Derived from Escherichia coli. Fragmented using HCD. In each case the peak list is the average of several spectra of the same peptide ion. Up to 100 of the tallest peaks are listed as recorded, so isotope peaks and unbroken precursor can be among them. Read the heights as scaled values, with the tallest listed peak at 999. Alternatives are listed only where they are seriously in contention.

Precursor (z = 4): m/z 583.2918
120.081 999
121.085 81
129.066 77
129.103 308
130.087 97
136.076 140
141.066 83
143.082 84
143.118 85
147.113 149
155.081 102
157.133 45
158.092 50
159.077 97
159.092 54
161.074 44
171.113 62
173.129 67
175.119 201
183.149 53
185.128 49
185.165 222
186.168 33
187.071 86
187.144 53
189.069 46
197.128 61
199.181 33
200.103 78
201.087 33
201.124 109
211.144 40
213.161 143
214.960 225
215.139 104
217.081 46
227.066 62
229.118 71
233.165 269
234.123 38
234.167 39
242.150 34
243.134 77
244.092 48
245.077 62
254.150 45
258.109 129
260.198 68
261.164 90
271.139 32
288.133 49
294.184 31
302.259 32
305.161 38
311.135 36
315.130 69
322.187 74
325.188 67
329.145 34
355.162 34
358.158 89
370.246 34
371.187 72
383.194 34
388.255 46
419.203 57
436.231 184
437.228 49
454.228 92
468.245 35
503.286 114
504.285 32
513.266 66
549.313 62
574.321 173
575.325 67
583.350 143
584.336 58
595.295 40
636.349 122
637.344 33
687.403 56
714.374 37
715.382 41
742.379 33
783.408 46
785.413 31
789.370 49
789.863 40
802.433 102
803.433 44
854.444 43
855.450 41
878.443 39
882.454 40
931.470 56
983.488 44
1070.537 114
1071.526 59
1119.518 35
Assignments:
| m/z | ion |
|---|---|
| 175.119 | y1 +R |
| 322.187 | y2 +F |
| 436.231 | y3 +N |
| 549.313 | y4 +I |
| 636.349 | y5 +S |
| 783.408 | y6 +F |
| 854.444 | y7 +A |
| 983.488 | y8 +E |
| 1070.537 | y9 +S |
| 742.379 | y12++ +LYH |
| 261.164 | b2 +FL |
| 158.092 | y1-NH3 |
| 305.161 | y2-NH3 |
| 419.203 | y3-NH3 |
| 383.194 | y6-H2O++ |
| 595.295 | y10-H2O++ |
| 714.374 | b6-H2O |
| 715.382 | b6-NH3 |
| 882.454 | b15-H2O++ |
| 233.165 | a2 |
| 358.158 | internal LED |
| 120.081 | immonium F |
| 136.076 | immonium Y |
| 121.085 | immonium F iso1 |
| 234.167 | a2 iso1 |
| 437.228 | y3 iso1 |
| 637.344 | y5 iso1 |
| 855.450 | y7 iso1 |
| 1071.526 | y9 iso1 |
Best hit: FLEDVKN(+0.98)LYHSEAFSINFR
How sure: 99%
Calculated mass: 2329.1379 Da